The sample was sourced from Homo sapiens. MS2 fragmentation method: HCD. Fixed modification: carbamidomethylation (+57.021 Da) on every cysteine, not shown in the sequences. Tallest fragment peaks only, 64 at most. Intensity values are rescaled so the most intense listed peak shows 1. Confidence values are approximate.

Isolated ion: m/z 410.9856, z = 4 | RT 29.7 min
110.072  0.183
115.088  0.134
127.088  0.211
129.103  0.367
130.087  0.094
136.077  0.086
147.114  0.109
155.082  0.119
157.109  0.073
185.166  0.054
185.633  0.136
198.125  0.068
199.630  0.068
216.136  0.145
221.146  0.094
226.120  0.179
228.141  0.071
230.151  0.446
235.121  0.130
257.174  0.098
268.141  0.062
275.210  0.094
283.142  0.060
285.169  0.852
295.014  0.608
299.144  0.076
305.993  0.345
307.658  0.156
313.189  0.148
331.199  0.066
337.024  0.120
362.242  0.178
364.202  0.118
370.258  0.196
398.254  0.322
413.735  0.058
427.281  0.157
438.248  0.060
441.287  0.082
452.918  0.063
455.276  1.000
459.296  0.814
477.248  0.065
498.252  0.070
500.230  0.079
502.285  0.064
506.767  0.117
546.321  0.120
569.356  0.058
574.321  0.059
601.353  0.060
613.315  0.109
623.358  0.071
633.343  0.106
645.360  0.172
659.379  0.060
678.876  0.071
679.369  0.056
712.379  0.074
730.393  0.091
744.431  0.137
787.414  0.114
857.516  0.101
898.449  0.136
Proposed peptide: LGPQGPPHLVADPSKK
Certainty: confident
PTMs: none
Elemental formula: C74H121N21O21
Theoretical neutral mass: 1639.9046 Da
Precursor mass error: +5.3 ppm
Bonds covered: 10 of 15
Protein: Gastrin (GAST, P01350)
Protein's organism: Homo sapiens
Observed mass: 1639.913 Da
Annotated peaks: {"y1": 147.114, "y2": 275.210, "y3": 362.242, "y4": 459.296, "y4++": 230.151, "y5": 574.321, "y6": 645.360, "y7": 744.431, "y8": 857.516, "y10++": 546.321, "y12++": 623.358, "y1-H2O": 129.103, "y1-NH3": 130.087, "y4-H2O": 441.287, "y4-H2O++": 221.146, "y7-NH3++": 364.202, "y13-NH3++": 678.876, "internal GPQ": 283.142, "internal PSK": 313.189, "internal PQGPP": 477.248, "internal PHLVAD": 633.343, "H immonium": 110.072}